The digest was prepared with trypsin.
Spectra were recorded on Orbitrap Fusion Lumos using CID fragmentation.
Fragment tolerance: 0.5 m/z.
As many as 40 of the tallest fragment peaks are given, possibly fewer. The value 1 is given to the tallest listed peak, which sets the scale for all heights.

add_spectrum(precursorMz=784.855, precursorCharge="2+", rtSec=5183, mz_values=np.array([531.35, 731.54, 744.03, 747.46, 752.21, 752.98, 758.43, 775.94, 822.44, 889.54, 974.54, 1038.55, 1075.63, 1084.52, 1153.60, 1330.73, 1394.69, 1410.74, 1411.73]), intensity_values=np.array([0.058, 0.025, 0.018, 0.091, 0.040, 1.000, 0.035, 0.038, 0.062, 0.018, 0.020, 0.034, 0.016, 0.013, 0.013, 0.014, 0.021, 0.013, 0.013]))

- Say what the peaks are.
  y7 822.44, y9 +TD 1038.55, y10 +D 1153.60, b2 +(+229.16)-WD 531.35, b4 +TD 747.46, b6 +AA 889.54, b7 +W 1075.63, b10 +GM(+15.99)D 1394.69, prec-H2O++ 775.94

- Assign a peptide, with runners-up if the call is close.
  {"(+229.16)-WDTDAAWGM(+15.99)DR": "99%"}

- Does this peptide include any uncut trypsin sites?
  Count: 0.

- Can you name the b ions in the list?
  b2, b4, b6, b7 and b10.

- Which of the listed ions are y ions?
  y7, y9 and y10.